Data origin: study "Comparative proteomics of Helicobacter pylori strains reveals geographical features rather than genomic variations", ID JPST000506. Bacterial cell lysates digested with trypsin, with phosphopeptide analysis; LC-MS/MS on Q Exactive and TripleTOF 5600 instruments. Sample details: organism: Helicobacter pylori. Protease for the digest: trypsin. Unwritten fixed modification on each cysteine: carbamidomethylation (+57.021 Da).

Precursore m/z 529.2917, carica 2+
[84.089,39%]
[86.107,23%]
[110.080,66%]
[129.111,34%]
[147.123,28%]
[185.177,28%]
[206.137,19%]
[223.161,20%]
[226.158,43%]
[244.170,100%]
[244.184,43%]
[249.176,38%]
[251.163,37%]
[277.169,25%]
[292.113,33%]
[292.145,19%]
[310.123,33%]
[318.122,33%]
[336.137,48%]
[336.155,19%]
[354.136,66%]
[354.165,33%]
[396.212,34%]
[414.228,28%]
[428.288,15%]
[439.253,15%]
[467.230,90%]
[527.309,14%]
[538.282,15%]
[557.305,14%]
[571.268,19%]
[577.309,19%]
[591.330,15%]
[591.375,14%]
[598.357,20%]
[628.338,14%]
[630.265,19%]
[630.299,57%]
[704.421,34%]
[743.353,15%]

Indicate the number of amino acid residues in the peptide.
The peptide has 9 residues.

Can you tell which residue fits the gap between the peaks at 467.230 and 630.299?
A residue mass of 163.063, that of tyrosine (Y), matches the observed gap of 163.069.

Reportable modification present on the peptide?
No reportable modification.

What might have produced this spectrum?
DTHLYIAPK, 0.90

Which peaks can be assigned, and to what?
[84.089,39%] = n/a
[86.107,23%] = n/a
[110.080,66%] = n/a
[129.111,34%] = n/a
[147.123,28%] = n/a
[185.177,28%] = n/a
[206.137,19%] = y4-NH3²⁺
[223.161,20%] = n/a
[226.158,43%] = y2-H2O
[244.170,100%] = y2
[244.184,43%] = n/a
[249.176,38%] = n/a
[251.163,37%] = n/a
[277.169,25%] = n/a
[292.113,33%] = n/a
[292.145,19%] = n/a
[310.123,33%] = n/a
[318.122,33%] = n/a
[336.137,48%] = b3-H2O
[336.155,19%] = n/a
[354.136,66%] = b3
[354.165,33%] = n/a
[396.212,34%] = n/a
[414.228,28%] = n/a
[428.288,15%] = y4
[439.253,15%] = n/a
[467.230,90%] = b4
[527.309,14%] = n/a
[538.282,15%] = n/a
[557.305,14%] = n/a
[571.268,19%] = n/a
[577.309,19%] = n/a
[591.330,15%] = n/a
[591.375,14%] = n/a
[598.357,20%] = n/a
[628.338,14%] = n/a
[630.265,19%] = n/a
[630.299,57%] = b5
[704.421,34%] = y6
[743.353,15%] = n/a

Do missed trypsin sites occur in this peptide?
None present.